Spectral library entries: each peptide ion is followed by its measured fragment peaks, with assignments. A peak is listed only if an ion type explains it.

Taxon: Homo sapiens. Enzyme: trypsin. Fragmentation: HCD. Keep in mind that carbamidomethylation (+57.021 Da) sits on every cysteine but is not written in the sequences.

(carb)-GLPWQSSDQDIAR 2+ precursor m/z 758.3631
112.087;0.05 "imm. R-NH3"
159.091;0.27 "imm. W"
175.119;0.45 "y1"
214.119;0.17 "b2"
246.156;0.21 "y2"
311.173;0.05 "b3"
359.238;0.35 "y3"
412.198;0.41 "internal PWQ"
474.267;0.07 "y4"
586.262;0.05 "internal PWQSS"
602.324;0.45 "y5"
651.808;0.12 "y11(2+)"
652.306;0.13 "y11(2+)+i"
717.359;0.07 "y6"
804.379;0.37 "y7"
891.415;1.00 "y8"
1001.462;0.29 "y9-H2O"
1002.450;0.44 "y9-NH3"
1019.471;0.65 "y9"
1205.551;0.37 "y10"
1302.597;0.14 "y11"
Confidence: very high, 99%

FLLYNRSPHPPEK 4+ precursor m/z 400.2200
110.071;0.08 "imm. H"
120.081;1.00 "imm. F"
129.102;0.16 "y1-H2O"
130.086;0.09 "y1-NH3"
136.075;0.12 "imm. Y"
147.112;0.07 "y1"
195.112;0.05 "internal PP"
199.180;0.09 "internal LL-CO"
227.102;0.05 "internal PE"
227.175;0.03 "internal LL"
233.164;0.20 "a2"
235.633;0.07 "y4(2+)"
258.144;0.03 "y2-H2O"
261.159;0.04 "b2"
276.155;0.03 "y2"
324.154;0.08 "internal PPE"
373.207;0.17 "y3"
409.219;0.06 "b10(3+)"
446.569;0.04 "y11(3+)"
452.250;0.05 "y4-H2O"
470.260;0.36 "y4"
521.246;0.03 "internal YNRS"
531.277;0.03 "y9(2+)"
612.808;0.12 "y10(2+)"
669.349;0.06 "y11(2+)"
Confidence: high, 90%

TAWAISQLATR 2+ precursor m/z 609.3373
145.098;0.12 "a2"
159.092;0.64 "imm. W"
173.093;0.13 "b2"
175.120;0.11 "y1"
230.130;0.13 "internal AW-CO"
258.124;0.38 "internal AW"
276.167;0.22 "y2"
347.205;0.23 "y3"
359.174;0.27 "b3"
371.210;0.03 "internal WAI"
402.216;0.04 "a4"
412.201;0.10 "b4-H2O"
430.210;0.47 "b4"
460.291;0.18 "y4"
515.299;0.03 "a5"
543.299;0.09 "b5"
588.351;0.18 "y5"
675.381;1.00 "y6"
788.467;0.67 "y7"
859.502;0.52 "y8"
1045.585;0.16 "y9"
Confidence: very high, 99%